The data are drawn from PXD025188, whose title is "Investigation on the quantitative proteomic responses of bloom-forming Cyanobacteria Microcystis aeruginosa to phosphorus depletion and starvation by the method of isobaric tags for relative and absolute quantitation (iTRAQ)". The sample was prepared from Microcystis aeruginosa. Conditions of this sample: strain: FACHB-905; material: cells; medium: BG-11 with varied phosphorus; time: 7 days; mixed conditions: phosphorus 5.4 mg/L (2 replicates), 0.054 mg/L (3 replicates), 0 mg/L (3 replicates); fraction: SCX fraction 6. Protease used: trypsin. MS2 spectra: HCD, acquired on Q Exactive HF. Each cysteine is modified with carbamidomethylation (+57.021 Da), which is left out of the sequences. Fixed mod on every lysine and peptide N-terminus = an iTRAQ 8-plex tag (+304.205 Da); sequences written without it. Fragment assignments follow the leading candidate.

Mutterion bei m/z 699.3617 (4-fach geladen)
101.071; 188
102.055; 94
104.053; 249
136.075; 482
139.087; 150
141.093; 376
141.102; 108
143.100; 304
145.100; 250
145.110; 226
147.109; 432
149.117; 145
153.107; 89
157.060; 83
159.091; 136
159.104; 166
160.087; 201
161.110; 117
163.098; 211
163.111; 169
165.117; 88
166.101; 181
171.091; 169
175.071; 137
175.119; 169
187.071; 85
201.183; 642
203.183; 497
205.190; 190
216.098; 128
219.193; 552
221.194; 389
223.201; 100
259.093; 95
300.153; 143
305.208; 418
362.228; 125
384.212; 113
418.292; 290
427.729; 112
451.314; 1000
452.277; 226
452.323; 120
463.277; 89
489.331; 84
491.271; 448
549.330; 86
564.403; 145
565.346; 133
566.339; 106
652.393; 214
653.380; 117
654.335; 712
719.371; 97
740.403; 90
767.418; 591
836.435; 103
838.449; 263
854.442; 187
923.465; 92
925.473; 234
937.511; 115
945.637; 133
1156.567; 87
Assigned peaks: 101.071 = immonium Q, 102.055 = immonium E, 104.053 = immonium M, 136.075 = immonium Y, 300.153 = int(LDA), 305.208 = whole tag, 362.228 = b1, 384.212 = y4++, 451.314 = y1, 463.277 = a2, 491.271 = b2, 565.346 = y2, 652.393 = y3, 654.335 = b3, 767.418 = b4, 836.435 = b5-H2O, 838.449 = y5, 854.442 = b5, 923.465 = b6-H2O, 937.511 = y6, 1156.567 = b8
Candidate: GEYLSSSQLDALSAMVADSNK (prob. 0.99)
Modifications: only the fixed ones
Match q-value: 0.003
Source protein: Phycocyanin beta subunit (cpcB1, B0JHB5)
Stretches of unproven order: S6-Q8, L9-M15